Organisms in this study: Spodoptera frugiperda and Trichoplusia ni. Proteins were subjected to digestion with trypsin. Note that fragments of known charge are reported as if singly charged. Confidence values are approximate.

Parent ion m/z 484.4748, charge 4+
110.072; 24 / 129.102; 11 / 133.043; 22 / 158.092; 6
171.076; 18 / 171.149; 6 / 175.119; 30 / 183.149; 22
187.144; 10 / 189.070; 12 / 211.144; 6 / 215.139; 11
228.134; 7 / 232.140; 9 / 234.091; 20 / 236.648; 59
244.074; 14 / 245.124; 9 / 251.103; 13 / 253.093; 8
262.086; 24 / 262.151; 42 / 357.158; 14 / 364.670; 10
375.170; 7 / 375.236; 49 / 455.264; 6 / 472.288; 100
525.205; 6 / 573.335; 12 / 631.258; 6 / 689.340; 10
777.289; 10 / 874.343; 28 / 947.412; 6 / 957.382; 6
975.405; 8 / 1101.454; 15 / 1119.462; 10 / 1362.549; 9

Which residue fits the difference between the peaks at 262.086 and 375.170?
Taking the difference yields 113.084, in agreement with leucine or isoleucine (L/I), residue mass 113.084.

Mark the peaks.
* 175.12 = y1 +R
* 262.15 = y2 +S
* 375.24 = y3 +I
* 472.29 = y4 +P
* 236.65 = y4 2+
* 573.34 = y5 +T
* 262.09 = b2 +C[Carbamidomethyl]T
* 375.17 = b3 +L
* 975.41 = b8
* 1119.46 = b10 +SG
* 1362.55 = b13 +AGD
* 158.09 = y1-NH3
* 245.12 = y2-NH3
* 455.26 = y4-NH3
* 228.13 = y4-NH3 2+
* 244.07 = b2-H2O
* 357.16 = b3-H2O
* 1101.45 = b10-H2O
* 133.04 = a1
* 234.09 = a2
* 947.41 = a8
* 183.15 = internal PI-CO
* 187.14 = internal TL-CO
* 211.14 = internal PI
* 215.14 = internal TL
* 253.09 = internal HD
* 631.26 = internal PHDHSG
* 110.07 = H immonium

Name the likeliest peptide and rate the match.
C[Carbamidomethyl]TLNPHDHSGAGDTPISR
Match probability: 99%
Close rivals: none

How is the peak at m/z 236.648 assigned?
m/z 236.648 is labelled y4 2+, which refers to the last 4 residues (PISR), charge 2+.